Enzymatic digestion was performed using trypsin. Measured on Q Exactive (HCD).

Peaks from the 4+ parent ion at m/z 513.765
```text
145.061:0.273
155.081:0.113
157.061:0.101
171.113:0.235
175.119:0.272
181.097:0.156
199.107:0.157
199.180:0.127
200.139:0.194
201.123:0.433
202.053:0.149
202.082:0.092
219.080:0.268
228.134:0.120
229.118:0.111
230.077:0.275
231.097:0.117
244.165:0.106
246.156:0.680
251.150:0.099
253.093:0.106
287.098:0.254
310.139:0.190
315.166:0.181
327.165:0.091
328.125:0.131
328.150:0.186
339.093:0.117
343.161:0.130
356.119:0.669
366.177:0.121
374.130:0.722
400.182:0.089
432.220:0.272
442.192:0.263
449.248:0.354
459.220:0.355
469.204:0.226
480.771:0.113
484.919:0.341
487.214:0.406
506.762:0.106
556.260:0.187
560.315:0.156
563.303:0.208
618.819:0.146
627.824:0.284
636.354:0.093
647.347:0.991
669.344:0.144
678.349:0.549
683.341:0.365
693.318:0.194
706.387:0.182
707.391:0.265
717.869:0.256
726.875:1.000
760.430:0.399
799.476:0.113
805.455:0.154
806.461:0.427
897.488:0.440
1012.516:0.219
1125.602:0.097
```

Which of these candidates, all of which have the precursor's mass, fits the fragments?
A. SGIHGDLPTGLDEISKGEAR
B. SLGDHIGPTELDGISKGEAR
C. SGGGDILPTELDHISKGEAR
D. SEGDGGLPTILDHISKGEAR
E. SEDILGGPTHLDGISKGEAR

C
How many b and y ions does each candidate match? 7 for A, 7 for B, 20 for C, 12 for D and 6 for E.

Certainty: near certain
Matched peaks: 726.875 y13^2; 647.347 y6; 374.130 b5; 246.156 y2; 356.119 b5-H2O; 678.349 y12^2; 897.488 y8; 201.123 IS internal; 487.214 b6; 760.430 y7; 459.220 a6; 449.248 y8^2; 484.919 y13^3; 627.824 y11^2; 230.077 GGD internal; 145.061 b2; 432.220 y4; 175.119 y1; 717.869 y13-H2O^2; 287.098 GGGD internal; 171.113 PT-CO internal; 469.204 b6-H2O; 1012.516 y9; 563.303 y10^2; 693.318 PTELDH internal; 310.139 PTE-H2O internal; 556.260 PTELD internal; 328.150 PTE internal; 315.166 KGE internal; 199.107 PT internal; 560.315 y5; 181.097 PT-H2O internal; 618.819 y11-H2O^2; 669.344 y12-H2O^2; 343.161 GGDI internal; 366.177 LDH internal; 231.097 TE internal; 229.118 DI internal; 506.762 y9^2; 253.093 DH internal; 251.150 HI internal; 1125.602 y10; 202.082 b3